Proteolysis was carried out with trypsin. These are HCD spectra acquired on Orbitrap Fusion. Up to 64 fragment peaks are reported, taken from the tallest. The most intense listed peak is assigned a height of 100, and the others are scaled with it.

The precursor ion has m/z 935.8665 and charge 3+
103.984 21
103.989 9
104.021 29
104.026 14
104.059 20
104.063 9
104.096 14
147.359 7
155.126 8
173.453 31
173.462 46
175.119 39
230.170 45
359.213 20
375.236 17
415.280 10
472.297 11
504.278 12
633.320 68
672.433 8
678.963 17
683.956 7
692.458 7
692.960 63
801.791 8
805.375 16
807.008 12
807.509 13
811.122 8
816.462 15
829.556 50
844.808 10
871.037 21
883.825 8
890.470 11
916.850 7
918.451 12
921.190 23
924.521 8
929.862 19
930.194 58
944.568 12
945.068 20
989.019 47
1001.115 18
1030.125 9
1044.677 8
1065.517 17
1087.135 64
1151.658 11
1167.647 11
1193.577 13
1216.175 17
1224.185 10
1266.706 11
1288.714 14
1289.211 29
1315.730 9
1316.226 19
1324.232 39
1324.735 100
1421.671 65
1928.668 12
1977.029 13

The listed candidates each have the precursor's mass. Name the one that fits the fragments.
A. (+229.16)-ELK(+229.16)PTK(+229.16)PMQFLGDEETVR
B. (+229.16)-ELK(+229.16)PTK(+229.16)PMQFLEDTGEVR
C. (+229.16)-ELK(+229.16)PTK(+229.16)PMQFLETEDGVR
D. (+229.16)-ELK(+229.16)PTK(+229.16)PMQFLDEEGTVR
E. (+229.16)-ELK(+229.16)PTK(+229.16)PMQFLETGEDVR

A; (+229.16)-ELK(+229.16)PTK(+229.16)PMQFLGDEETVR.

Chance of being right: 99%
Assigned peaks: 633.320 (y5); 1421.671 (y12); 1087.135 (b13 2+); 692.960 (b6 2+); 930.194 (p-NH3 3+); 829.556 (b3); 989.019 (y15 2+); 230.170 (cleaved tag); 175.119 (y1); 871.037 (b9 2+); 945.068 (b10 2+ iso1); 359.213 (b1); 929.862 (p-H2O 3+); 1316.226 (b17 2+); 1001.115 (b11 2+); 375.236 (y3); 1216.175 (b15 2+); 1065.517 (y9); 805.375 (y7); 816.462 (y17 3+); 1977.029 (y15); 1193.577 (y10); 807.509 (b8 2+ iso1); 918.451 (y8); 944.568 (b10 2+); 807.008 (b8 2+); 504.278 (y4); 1167.647 (y16 2+); 472.297 (b2); 1151.658 (b14 2+); 1266.706 (b16 2+); 1224.185 (y17 2+); 415.280 (b3 2+); 683.956 (b6-H2O 2+)